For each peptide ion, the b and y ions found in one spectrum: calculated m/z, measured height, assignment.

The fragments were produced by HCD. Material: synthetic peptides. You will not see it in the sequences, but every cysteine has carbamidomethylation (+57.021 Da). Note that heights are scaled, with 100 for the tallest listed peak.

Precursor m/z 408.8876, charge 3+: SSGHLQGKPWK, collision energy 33
147.113 = 100 y1
175.071 = 9 b2
215.626 = 8 y3++
333.192 = 33 y2
369.152 = 13 b4
430.245 = 78 y3
497.285 = 17 y8++
525.796 = 13 y9++
569.312 = 24 y10++
615.361 = 15 y5
667.316 = 28 b7
743.420 = 17 y6
856.504 = 30 y7

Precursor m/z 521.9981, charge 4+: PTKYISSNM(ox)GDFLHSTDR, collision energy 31
175.119 = 41 y1
199.108 = 18 b2
302.179 = 10 b5++
308.146 = 39 y5++
327.203 = 13 b3
345.695 = 9 b6++
364.688 = 13 y6++
391.194 = 17 y3
398.845 = 6 y10+++
436.859 = 11 y11+++
438.222 = 33 y7++
446.232 = 15 b8++
478.226 = 78 y4
490.266 = 23 b4
494.881 = 6 y13+++
495.736 = 9 y8++
524.246 = 100 y9++
597.764 = 56 y10++
599.282 = 7 b16+++
603.350 = 14 b5
605.774 = 21 b11++
615.284 = 60 y5
629.628 = 10 y16+++
654.786 = 21 y11++
663.311 = 19 y17+++
698.302 = 17 y12++
728.369 = 16 y6
741.818 = 21 y13++
875.437 = 11 y7
879.891 = 8 y15++
1047.485 = 10 y9

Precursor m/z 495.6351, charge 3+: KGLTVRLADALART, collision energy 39
120.066 = 4 y1
186.124 = 4 b2
276.167 = 2 y2
299.208 = 1 b3
347.204 = 5 y3
460.288 = 4 y4
477.790 = 2 b9++
493.791 = 3 y9++
499.324 = 2 b5
513.309 = 3 b10++
531.325 = 34 y5
543.325 = 13 y10++
593.849 = 18 y11++
605.369 = 2 b12++
646.352 = 8 y6
650.391 = 18 y12++
678.902 = 100 y13++
717.389 = 9 y7
830.473 = 11 y8
954.573 = 1 b9
1025.610 = 1 b10

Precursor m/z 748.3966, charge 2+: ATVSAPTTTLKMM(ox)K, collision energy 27
147.113 = 5 y1
173.092 = 6 b2
272.160 = 1 b3
294.148 = 1 y2
359.193 = 9 b4
425.189 = 5 y3
430.230 = 9 b5
533.785 = 24 y9++
553.284 = 5 y4
569.304 = 9 y10++
612.820 = 21 y11++
662.354 = 21 y12++
666.368 = 2 y5
712.878 = 5 y13++
767.415 = 4 y6
868.463 = 4 y7
969.511 = 4 y8
1066.563 = 100 y9
1137.601 = 11 y10
1224.633 = 18 y11